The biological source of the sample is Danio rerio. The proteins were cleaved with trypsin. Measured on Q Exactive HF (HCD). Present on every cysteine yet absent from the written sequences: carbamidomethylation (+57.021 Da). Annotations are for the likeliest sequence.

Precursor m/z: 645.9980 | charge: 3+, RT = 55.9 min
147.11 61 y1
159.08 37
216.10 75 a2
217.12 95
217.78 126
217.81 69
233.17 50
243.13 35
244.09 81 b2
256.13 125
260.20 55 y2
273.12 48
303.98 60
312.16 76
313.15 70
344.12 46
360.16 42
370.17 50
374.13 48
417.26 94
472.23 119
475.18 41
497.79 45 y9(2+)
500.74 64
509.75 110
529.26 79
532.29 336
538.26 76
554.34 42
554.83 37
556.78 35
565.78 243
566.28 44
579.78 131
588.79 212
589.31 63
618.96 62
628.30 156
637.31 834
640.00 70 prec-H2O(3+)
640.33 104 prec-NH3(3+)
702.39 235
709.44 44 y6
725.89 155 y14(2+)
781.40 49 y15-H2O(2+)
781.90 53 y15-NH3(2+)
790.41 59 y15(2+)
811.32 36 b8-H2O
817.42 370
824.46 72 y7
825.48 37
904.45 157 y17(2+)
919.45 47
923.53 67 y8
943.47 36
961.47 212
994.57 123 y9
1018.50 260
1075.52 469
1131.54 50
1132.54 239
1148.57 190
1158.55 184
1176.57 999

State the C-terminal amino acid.
The residue is lysine (K).

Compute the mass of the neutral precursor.
The m/z less the proton mass (1.00728), all multiplied by 3, is 1934.972 Da.

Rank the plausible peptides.
1) QDIEGGNDIAVDHQALLK (confidence 99%)

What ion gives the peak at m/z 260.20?
m/z 260.20 is assigned as y2, that is, the last 2 residues (LK), charge 1+.

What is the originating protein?
Nucleobindin-2a isoform X1 (nucb2a, A0AC58FXX9), residues 121 to 138.

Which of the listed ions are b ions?
b2.